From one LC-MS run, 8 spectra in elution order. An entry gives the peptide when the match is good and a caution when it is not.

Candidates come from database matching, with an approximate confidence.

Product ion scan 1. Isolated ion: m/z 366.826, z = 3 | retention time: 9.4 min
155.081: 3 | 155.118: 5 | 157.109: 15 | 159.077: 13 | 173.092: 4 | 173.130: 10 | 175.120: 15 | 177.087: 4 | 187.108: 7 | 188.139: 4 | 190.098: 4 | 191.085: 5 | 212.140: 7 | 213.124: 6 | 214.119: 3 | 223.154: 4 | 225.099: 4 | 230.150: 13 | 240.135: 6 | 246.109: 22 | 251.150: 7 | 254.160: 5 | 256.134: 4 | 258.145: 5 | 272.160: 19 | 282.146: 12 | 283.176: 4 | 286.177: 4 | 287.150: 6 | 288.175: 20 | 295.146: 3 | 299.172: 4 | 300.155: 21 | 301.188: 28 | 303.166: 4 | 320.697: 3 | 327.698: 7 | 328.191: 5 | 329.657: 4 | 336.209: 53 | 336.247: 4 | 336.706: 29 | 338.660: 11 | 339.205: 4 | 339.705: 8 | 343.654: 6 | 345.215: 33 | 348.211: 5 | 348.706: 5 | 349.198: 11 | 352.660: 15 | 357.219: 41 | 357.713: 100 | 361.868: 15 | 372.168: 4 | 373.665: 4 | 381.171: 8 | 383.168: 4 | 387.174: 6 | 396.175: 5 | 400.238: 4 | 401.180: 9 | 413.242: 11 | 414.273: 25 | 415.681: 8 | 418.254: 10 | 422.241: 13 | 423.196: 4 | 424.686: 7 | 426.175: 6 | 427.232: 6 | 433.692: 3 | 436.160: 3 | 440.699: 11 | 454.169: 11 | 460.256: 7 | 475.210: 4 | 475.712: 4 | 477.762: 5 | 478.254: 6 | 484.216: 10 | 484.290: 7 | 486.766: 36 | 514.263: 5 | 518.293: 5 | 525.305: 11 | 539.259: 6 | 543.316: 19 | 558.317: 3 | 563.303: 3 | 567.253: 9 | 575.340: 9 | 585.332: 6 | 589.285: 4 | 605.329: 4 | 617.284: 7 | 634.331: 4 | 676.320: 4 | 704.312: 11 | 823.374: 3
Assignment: MSGGDHIHSGT [0.90]
Peak identities: y2 at 177.087 | y4 at 401.180 | y5 at 514.263 | y8 at 823.374 | y9++ at 440.699 | y10++ at 484.216 | y2-H2O at 159.077 | y3-H2O at 246.109 | y4-H2O at 383.168 | y10-H2O++ at 475.210 | a2 at 191.085 | y10-H2O++ 13C at 475.712

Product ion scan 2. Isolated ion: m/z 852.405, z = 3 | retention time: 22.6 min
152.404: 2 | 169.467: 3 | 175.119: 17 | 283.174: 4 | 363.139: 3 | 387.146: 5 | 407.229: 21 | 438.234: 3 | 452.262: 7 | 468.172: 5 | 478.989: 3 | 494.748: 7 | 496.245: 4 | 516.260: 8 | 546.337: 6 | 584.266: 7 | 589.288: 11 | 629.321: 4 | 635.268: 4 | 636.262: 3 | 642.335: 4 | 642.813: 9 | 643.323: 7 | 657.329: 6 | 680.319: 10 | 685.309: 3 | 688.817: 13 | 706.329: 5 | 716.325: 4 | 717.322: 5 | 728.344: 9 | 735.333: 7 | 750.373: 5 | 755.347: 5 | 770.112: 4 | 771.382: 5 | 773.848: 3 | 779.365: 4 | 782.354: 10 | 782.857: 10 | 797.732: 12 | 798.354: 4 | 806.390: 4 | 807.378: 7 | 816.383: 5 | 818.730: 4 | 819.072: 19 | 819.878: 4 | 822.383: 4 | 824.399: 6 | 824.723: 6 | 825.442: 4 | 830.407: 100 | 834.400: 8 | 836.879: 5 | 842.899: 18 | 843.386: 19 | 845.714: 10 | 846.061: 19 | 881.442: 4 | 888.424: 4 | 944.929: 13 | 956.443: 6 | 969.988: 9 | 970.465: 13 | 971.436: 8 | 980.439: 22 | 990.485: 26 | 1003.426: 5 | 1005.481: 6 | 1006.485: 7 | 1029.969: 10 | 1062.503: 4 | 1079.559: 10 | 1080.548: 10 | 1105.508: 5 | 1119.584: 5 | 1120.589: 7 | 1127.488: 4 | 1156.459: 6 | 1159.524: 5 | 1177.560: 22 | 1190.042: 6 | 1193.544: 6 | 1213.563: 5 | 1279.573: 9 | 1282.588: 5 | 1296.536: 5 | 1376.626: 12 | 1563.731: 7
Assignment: KAAEELEKYDPSSDPNVTGDPYK with an M+2 precursor [0.90]
Peak identities: y3 at 407.229 | y6 at 680.319 | y9 at 990.485 | y10 at 1105.508 | y12 at 1279.573 | y13 at 1376.626 | y13++ at 688.817 | y17++ at 956.443 | b6 at 642.335 | b7 at 771.382 | b10 at 1177.560 | b10++ at 589.288 | b14 at 1563.731 | b14++ at 782.354 | b13-NH3++ at 716.325 | b14-NH3++ at 773.848 | b15-NH3++ at 822.383 | precursor-H2O+++ at 845.714 | precursor-NH3+++ at 846.061 | internal DPSS at 387.146 | internal PNVTGD at 584.266 | b14++ 13C at 782.857

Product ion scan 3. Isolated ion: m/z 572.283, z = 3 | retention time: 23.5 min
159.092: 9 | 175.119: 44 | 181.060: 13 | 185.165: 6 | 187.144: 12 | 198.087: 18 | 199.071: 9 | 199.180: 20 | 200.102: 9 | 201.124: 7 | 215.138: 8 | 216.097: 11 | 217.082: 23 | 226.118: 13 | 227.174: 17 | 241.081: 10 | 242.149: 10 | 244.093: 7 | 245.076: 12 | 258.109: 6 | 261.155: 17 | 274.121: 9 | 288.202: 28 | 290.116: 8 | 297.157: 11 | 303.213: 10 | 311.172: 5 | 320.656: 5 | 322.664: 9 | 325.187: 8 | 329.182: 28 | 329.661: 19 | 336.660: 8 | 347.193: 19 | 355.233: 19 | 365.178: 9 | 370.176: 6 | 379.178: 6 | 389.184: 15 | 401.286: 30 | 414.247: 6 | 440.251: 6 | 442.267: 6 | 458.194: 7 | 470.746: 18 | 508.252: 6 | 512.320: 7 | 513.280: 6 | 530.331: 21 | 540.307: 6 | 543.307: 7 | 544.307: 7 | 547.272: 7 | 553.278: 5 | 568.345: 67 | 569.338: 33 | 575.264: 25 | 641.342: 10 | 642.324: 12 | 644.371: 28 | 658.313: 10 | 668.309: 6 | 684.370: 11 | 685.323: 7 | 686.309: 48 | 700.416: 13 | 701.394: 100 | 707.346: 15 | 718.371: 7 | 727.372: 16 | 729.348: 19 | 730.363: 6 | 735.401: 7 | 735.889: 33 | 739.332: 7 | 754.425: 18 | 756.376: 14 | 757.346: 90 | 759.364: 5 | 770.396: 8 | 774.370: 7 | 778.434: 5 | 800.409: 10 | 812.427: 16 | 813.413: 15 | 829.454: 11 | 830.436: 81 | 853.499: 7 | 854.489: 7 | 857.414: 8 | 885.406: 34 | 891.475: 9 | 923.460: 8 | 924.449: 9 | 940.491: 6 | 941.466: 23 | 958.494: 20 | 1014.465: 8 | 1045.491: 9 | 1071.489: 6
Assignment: N(+0.98)EGRDLAQEGNEIIR [0.99]
Peak identities: y1 at 175.119 | y2 at 288.202 | y3 at 401.286 | y4 at 530.331 | y5 at 644.371 | y6 at 701.394 | y7 at 830.436 | y8 at 958.494 | y13++ at 735.889 | y14++ at 800.409 | b2 at 245.076 | b4 at 458.194 | b6 at 686.309 | b7 at 757.346 | b7++ at 379.178 | b8 at 885.406 | y4-H2O at 512.320 | y6-NH3 at 684.370 | y7-H2O at 812.427 | y7-NH3 at 813.413 | y8-H2O at 940.491 | y8-NH3 at 941.466 | y8-H2O++ at 470.746 | y13-NH3++ at 727.372 | b7-H2O at 739.332 | b7-H2O++ at 370.176 | a2 at 217.082 | a6 at 658.313 | a7 at 729.348 | a8 at 857.414 | internal II-CO at 199.180 | internal AQ at 200.102 | internal NE-CO at 216.097 | internal II at 227.174 | internal NE at 244.093 | internal QE at 258.109

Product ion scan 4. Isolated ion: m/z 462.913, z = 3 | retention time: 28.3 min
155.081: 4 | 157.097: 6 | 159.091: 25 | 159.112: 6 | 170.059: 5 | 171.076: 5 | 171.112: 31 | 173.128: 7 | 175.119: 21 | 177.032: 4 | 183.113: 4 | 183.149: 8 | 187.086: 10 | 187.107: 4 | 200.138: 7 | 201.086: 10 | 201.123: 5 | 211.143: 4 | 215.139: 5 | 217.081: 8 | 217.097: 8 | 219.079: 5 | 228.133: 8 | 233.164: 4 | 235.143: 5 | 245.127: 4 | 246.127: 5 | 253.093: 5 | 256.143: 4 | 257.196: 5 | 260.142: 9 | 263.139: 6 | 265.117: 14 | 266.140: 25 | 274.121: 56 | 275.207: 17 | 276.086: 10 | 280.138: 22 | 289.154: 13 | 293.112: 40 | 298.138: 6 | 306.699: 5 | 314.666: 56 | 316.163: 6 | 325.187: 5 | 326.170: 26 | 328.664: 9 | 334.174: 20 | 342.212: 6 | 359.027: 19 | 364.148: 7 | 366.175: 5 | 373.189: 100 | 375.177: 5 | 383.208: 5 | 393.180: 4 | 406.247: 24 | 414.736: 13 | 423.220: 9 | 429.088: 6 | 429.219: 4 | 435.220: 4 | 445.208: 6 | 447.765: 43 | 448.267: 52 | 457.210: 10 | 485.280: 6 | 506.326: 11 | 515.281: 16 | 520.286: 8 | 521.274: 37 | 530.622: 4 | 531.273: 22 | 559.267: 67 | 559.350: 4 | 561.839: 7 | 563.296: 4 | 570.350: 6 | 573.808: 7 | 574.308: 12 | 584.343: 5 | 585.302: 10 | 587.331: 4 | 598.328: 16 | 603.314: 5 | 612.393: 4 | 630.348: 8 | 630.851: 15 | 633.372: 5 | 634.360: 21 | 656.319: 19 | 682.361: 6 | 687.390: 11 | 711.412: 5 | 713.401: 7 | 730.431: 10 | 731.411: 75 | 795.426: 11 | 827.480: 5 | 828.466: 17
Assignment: DIQEIGPIN(+0.98)MKK [0.70] or another sequence or form [0.30]
Peak identities: y2 at 275.207 | y3 at 406.247 | y4 at 521.274 | y5 at 634.360 | y6 at 731.411 | b6 at 656.319 | y2-H2O at 257.196 | a2 at 201.123

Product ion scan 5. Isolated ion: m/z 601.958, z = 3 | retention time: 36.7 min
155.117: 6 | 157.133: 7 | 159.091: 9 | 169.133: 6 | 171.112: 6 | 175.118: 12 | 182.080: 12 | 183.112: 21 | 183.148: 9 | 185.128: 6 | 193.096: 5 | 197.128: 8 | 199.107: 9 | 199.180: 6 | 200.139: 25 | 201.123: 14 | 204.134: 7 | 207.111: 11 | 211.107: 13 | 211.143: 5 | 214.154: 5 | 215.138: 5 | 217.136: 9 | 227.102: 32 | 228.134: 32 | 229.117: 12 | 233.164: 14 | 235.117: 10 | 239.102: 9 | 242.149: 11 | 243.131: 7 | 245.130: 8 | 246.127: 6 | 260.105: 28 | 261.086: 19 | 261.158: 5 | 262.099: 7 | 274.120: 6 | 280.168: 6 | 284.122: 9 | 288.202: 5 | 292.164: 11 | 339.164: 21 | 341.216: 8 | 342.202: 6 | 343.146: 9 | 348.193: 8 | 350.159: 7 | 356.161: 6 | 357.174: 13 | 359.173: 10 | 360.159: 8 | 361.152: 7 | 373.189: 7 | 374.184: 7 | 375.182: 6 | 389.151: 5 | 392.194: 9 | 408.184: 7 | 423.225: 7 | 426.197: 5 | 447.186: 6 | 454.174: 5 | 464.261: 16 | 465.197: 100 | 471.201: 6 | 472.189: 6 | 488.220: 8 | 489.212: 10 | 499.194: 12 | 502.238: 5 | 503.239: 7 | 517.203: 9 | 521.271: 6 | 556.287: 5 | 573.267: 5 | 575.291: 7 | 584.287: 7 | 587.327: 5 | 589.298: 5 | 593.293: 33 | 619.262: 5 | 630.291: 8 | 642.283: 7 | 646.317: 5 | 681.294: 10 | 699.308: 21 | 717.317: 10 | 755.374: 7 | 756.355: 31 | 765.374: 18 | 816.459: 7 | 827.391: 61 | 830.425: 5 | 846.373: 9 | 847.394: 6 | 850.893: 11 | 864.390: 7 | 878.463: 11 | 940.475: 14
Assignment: Q(+0.98)VQC(+57.02)ISFIAYKPEGY [0.90] or QVQ(+0.98)C(+57.02)ISFIAYKPEGY [0.10]
The site of the modification is ambiguous.
Peak identities for the leading candidate: y1 at 182.080 | y2 at 239.102 | y4 at 465.197 | y5 at 593.293 | y6 at 756.355 | y7 at 827.391 | y8 at 940.475 | b2 at 229.117 | b3 at 357.174 | b4 at 517.203 | b5 at 630.291 | b6 at 717.317 | b7 at 864.390 | y4-H2O at 447.186 | b2-H2O at 211.107 | b3-H2O at 339.164 | b4-H2O at 499.194 | b6-H2O at 699.308 | b7-H2O at 846.373 | a2 at 201.123 | a4 at 489.212 | internal PEG at 284.122 | internal ISF at 348.193 | internal C(+57.02)IS at 361.152

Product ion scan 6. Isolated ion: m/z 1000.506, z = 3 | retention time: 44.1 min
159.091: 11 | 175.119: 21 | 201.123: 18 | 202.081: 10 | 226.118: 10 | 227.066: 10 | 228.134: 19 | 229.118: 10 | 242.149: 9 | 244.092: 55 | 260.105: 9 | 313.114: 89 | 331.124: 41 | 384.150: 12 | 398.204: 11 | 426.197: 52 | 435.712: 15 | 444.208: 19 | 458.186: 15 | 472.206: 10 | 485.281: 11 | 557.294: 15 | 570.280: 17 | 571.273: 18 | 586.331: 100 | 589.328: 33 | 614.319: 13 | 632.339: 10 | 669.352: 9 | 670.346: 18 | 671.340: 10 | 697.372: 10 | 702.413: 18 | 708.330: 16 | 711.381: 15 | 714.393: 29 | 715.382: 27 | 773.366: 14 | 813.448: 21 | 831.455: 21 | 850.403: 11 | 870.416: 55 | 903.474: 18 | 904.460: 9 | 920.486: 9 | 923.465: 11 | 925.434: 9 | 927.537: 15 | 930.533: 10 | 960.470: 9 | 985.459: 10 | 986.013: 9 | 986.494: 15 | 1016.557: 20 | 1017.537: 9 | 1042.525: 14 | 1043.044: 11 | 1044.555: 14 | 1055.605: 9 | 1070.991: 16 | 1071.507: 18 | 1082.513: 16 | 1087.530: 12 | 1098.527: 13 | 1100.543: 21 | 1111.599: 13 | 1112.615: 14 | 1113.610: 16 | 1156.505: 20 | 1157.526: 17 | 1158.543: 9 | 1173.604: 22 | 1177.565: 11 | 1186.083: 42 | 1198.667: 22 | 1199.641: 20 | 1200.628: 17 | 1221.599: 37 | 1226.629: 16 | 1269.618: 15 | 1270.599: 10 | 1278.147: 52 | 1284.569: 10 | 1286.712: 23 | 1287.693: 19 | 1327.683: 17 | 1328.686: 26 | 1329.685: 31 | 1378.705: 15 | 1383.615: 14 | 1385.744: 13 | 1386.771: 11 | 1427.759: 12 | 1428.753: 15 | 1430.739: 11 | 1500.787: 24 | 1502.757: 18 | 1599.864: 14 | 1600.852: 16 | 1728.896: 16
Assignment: DQSILAGDDINQEVDVLENVEIGEQKK with an M+1 precursor [0.99]
Peak identities: y5 at 589.328 | y6 at 702.413 | y7 at 831.455 | y8 at 930.533 | y9 at 1044.555 | y10 at 1173.604 | y11 at 1286.712 | y12 at 1385.744 | y13 at 1500.787 | y14 at 1599.864 | y15 at 1728.896 | y17++ at 986.013 | y21++ at 1186.083 | y22++ at 1221.599 | y23++ at 1278.147 | b2 at 244.092 | b3 at 331.124 | b4 at 444.208 | b5 at 557.294 | b12 at 1270.599 | y7-H2O at 813.448 | y21-NH3++ at 1177.565 | y23-NH3++ at 1269.618 | b2-NH3 at 227.066 | b3-H2O at 313.114 | b4-H2O at 426.197 | internal LAG at 242.149 | internal DDIN at 458.186 | internal QEVD at 472.206

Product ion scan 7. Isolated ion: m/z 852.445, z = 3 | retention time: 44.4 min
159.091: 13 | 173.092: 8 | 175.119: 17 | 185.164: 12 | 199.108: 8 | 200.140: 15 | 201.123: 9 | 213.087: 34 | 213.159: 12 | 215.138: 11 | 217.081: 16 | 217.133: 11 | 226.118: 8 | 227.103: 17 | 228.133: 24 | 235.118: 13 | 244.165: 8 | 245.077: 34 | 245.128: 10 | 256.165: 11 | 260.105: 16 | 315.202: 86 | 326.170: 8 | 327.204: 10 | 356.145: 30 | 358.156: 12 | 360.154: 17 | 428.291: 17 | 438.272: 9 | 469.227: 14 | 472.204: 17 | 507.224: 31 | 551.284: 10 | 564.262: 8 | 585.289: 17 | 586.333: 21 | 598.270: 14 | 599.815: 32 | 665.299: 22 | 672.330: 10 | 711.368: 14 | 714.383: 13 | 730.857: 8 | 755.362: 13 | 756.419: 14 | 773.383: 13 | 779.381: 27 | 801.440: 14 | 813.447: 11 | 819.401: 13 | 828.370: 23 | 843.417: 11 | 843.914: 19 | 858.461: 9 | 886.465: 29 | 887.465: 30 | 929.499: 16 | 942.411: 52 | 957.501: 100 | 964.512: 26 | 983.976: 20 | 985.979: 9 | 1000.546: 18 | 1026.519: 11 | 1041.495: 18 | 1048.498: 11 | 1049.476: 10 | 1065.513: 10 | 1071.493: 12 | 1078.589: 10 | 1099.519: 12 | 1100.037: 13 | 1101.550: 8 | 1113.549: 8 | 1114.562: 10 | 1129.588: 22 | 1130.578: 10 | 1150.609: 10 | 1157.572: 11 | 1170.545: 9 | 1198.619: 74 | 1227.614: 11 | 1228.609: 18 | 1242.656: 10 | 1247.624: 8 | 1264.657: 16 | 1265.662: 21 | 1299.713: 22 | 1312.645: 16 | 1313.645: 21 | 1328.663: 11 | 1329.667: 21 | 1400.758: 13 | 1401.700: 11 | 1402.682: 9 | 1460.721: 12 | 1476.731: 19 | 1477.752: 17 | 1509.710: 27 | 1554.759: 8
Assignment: SDRVDVTLAPEELELMDNVLPAK with an M+1 precursor [0.99]
Peak identities: y3 at 315.202 | y4 at 428.291 | y7 at 756.419 | y8 at 887.465 | y9 at 1000.546 | y10 at 1129.588 | y11 at 1242.656 | b6 at 672.330 | b7 at 773.383 | b8 at 886.465 | b9 at 957.501 | b12 at 1312.645 | b14 at 1554.759 | y2-H2O at 200.140 | y2-NH3 at 201.123 | b7-H2O at 755.362 | a8 at 858.461 | a9 at 929.499 | internal NVL at 327.204 | internal PEE at 356.145 | internal PEEL at 469.227 | internal PEELE at 598.270 | b12 13C at 1313.645

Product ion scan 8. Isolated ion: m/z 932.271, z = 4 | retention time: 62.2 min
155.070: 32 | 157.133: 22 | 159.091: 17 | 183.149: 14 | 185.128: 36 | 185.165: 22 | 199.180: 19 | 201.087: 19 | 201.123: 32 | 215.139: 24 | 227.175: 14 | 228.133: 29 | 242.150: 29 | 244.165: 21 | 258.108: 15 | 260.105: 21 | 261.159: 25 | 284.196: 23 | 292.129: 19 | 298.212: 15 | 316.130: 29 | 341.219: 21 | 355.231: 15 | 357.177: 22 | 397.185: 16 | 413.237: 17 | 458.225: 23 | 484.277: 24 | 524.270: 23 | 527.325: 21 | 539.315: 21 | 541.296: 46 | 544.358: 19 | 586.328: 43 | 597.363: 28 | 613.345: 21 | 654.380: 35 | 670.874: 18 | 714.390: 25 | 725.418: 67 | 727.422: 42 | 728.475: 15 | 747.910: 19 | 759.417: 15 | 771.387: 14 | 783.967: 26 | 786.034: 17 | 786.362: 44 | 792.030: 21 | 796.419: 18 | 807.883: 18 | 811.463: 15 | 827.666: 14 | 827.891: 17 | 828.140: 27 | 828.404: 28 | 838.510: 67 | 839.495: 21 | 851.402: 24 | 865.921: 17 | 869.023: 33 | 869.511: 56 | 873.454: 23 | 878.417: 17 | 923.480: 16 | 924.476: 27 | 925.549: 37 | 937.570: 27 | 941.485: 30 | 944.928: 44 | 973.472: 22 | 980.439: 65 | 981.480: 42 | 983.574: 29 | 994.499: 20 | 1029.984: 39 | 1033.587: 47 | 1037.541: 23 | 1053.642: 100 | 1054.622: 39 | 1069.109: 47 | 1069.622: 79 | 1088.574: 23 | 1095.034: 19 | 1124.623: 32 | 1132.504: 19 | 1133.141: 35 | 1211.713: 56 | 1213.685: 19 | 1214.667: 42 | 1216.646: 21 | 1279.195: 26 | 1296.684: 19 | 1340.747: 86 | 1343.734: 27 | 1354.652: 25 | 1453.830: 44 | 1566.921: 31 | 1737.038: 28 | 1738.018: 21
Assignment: ALLQDIAIVTGAEYQATDLGLLIEGTPVEALGIARK with an M+3 precursor [0.99]
Peak identities: y5 at 544.358 | y7 at 728.475 | y10 at 1053.642 | y10++ at 527.325 | y12 at 1211.713 | y13 at 1340.747 | y13++ at 670.874 | y14 at 1453.830 | y14++ at 727.422 | y15 at 1566.921 | y15++ at 783.967 | y17 at 1737.038 | y17++ at 869.023 | y18++ at 925.549 | y20++ at 1033.587 | y21++ at 1069.109 | y22++ at 1133.141 | y23++ at 1214.667 | y24++ at 1279.195 | b2 at 185.128 | b3 at 298.212 | b5 at 541.296 | b6 at 654.380 | b7 at 725.418 | b8 at 838.510 | b9 at 937.570 | y8-H2O at 839.495 | y12-H2O++ at 597.363 | y22-NH3++ at 1124.623 | b5-NH3 at 524.270 | a2 at 157.133 | internal LL-CO at 199.180 | internal AE at 201.087 | internal VT at 201.123 | internal LL at 227.175 | internal LQ at 242.150 | internal GAE at 258.108 | internal AIV at 284.196 | internal YQ at 292.129 | internal LLQ at 355.231 | internal LQD at 357.177 | internal DIAI at 413.237

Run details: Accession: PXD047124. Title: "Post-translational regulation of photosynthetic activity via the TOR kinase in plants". Taxon: Nicotiana benthamiana. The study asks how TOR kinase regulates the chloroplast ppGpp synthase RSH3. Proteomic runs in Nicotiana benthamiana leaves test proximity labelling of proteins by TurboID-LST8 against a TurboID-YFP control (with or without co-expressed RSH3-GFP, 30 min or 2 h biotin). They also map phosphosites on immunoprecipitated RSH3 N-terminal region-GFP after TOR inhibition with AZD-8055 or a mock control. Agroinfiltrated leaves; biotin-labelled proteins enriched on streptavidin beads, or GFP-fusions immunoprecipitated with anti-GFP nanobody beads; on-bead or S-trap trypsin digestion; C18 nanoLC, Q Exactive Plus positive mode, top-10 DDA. The protease used was trypsin. The method of fragmentation was HCD.